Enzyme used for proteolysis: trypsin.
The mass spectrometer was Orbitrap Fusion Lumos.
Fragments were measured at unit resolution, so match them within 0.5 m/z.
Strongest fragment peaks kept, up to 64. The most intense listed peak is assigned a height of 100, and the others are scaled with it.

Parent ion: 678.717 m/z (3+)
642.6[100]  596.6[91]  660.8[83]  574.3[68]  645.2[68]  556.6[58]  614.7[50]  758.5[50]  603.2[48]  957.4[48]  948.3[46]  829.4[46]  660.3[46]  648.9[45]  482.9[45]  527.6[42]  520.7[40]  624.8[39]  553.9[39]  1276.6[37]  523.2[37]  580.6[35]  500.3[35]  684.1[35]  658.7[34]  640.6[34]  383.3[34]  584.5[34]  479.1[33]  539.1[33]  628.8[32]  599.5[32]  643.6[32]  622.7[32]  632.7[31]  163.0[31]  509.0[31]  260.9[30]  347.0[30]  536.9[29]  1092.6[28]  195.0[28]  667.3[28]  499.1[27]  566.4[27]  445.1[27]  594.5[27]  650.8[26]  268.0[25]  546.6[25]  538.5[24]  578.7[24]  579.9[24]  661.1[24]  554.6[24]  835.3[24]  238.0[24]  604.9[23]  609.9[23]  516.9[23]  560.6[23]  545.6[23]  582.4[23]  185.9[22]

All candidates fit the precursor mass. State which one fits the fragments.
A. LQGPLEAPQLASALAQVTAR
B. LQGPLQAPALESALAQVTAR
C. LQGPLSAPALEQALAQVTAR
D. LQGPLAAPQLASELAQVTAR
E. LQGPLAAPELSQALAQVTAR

C, i.e. LQGPLSAPALEQALAQVTAR.

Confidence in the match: 0.99
Marked peaks: 347.0 -> y3; 539.1 -> b11^2+; 574.3 -> y5; 594.5 -> b12-H2O^2+; 603.2 -> b12^2+; 645.2 -> y6; 667.3 -> b7; 758.5 -> y7; 829.4 -> y8; 835.3 -> b9; 957.4 -> y9; 1276.6 -> b13